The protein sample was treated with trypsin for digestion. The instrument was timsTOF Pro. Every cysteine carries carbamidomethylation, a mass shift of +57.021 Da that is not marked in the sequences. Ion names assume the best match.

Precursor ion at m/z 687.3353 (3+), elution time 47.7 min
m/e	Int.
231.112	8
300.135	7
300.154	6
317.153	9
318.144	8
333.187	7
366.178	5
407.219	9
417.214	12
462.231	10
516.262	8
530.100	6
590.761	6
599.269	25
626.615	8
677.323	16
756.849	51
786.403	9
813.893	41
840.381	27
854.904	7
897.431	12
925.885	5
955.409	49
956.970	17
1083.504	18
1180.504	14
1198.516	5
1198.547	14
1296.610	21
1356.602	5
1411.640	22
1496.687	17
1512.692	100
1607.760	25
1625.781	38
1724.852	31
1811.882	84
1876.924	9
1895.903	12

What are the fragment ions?
b2-18 at 231.112, b3-18 at 318.144, y3 at 333.187, b4-18 at 417.214, y4 at 462.231, y10-17^2 at 590.761, y10^2 at 599.269, y6 at 677.323, y13^2 at 756.849, y7 at 840.381, y16-18^2 at 897.431, y8 at 955.409, y17^2 at 956.970, y9 at 1083.504, y10-17 at 1180.504, y11 at 1296.610, y12 at 1411.640, y13 at 1512.692, y14-18 at 1607.760, y14 at 1625.781, y15 at 1724.852, y16 at 1811.882, y17-17 at 1895.903

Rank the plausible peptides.
* FTSVITDVNKDYNTETGR (99%)

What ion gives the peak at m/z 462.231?
Peak m/z 462.231 -> y4: the last 4 residues (ETGR), charge 1+.